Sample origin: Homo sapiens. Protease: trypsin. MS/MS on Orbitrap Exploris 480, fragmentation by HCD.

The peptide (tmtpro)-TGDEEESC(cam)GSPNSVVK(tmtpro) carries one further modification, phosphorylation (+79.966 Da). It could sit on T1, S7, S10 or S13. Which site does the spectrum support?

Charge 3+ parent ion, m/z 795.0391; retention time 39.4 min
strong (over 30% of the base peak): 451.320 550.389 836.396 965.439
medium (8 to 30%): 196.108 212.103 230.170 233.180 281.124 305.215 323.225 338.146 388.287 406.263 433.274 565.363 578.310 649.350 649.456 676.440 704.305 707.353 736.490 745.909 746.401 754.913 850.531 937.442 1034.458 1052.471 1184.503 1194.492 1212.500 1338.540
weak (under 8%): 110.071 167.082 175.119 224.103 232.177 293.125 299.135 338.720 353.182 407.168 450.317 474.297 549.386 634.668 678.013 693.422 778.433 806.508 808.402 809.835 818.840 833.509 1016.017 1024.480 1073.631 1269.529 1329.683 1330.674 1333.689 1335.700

The ion evidence from b7 at 1052.471, b8 at 1212.500 and b9 at 1269.529 matches a modified S10 and not a modification on S7. S10, not S13, is consistent with y6 2+ at 474.297, y4 at 736.490 and y5 at 850.531. S10 fits b5 at 836.396, b6 at 965.439 and b7 at 1052.471; the alternative, T1, fails to. The modification resides on S10; written in full, (tmtpro)-TGDEEESC(cam)GS(ph)PNSVVK(tmtpro).

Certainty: confident
Marked peaks: internal-PN (212.103), internal-PNS-H2O (281.124), internal-PNS (299.135), intact tag (305.215), b1 (406.263), y1 (451.320), y6 2+ (474.297), y2 (550.389), b3 (578.310), y3 (649.456), b4 (707.353), y4 (736.490), a5 (808.402), y5-NH3 (833.509), b5 (836.396), y5 (850.531), a6 (937.442), b6 (965.439), a7 (1024.480), b7-H2O (1034.458), b7 (1052.471), y8-H3PO4 (1073.631), a8 (1184.503), b8-H2O (1194.492), b8 (1212.500), b9 (1269.529), b10-H3PO4 (1338.540)